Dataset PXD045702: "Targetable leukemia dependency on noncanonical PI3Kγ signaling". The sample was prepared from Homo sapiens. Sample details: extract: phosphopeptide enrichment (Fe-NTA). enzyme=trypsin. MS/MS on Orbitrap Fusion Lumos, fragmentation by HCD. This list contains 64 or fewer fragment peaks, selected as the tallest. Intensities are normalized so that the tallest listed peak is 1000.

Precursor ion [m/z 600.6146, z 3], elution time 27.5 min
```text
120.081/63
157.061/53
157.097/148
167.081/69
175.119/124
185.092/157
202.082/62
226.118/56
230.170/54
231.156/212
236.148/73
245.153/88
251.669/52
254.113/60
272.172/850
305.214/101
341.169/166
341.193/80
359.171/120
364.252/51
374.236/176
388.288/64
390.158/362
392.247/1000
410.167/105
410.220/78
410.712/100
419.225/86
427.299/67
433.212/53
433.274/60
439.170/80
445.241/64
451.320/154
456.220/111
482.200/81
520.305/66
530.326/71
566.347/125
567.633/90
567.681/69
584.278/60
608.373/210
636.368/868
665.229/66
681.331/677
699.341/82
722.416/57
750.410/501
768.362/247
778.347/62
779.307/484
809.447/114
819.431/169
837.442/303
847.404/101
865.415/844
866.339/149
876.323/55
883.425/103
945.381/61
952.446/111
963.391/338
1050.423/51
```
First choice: [TMTpro]-SPFNSPSPQDS[Phospho]PR
Certainty: confident
Modified residues: a TMTpro tag on the N-terminus and phosphorylation on S11 | Monoisotopic mass: 1798.8212 Da | Share of listed intensity explained: 79% | Observed mass: 1798.822 Da | Stretches of unproven order: P2-F3, P8-D10
What each peak is:
```text
120.081/63 = immonium F
157.061/53 = ?
157.097/148 = SP-CO internal
167.081/69 = SP-H2O internal
175.119/124 = y1
185.092/157 = SP internal
202.082/62 = NS internal
226.118/56 = PQ internal
230.170/54 = ?
231.156/212 = ?
236.148/73 = ?
245.153/88 = ?
251.669/52 = ?
254.113/60 = ?
272.172/850 = y2
305.214/101 = whole tag
341.169/166 = y6-H3PO4²⁺
341.193/80 = y3-H3PO4
359.171/120 = PFN internal
364.252/51 = a1
374.236/176 = ?
388.288/64 = ?
390.158/362 = y6²⁺
392.247/1000 = b1
410.167/105 = ?
410.220/78 = ?
410.712/100 = ?
419.225/86 = ?
427.299/67 = ?
433.212/53 = y8-H3PO4²⁺
433.274/60 = ?
439.170/80 = y3
445.241/64 = ?
451.320/154 = ?
456.220/111 = y4-H3PO4
482.200/81 = y8²⁺
520.305/66 = ?
530.326/71 = ?
566.347/125 = ?
567.633/90 = ?
567.681/69 = ?
584.278/60 = y5-H3PO4
608.373/210 = a3
636.368/868 = b3
665.229/66 = y5-NH3
681.331/677 = y6-H3PO4
699.341/82 = ?
722.416/57 = a4
750.410/501 = b4
768.362/247 = y7-H3PO4
778.347/62 = ?
779.307/484 = y6
809.447/114 = a5
819.431/169 = b5-H2O
837.442/303 = b5
847.404/101 = ?
865.415/844 = y8-H3PO4
866.339/149 = y7
876.323/55 = ?
883.425/103 = ?
945.381/61 = y8-H2O
952.446/111 = y9-H3PO4
963.391/338 = y8
1050.423/51 = y9
```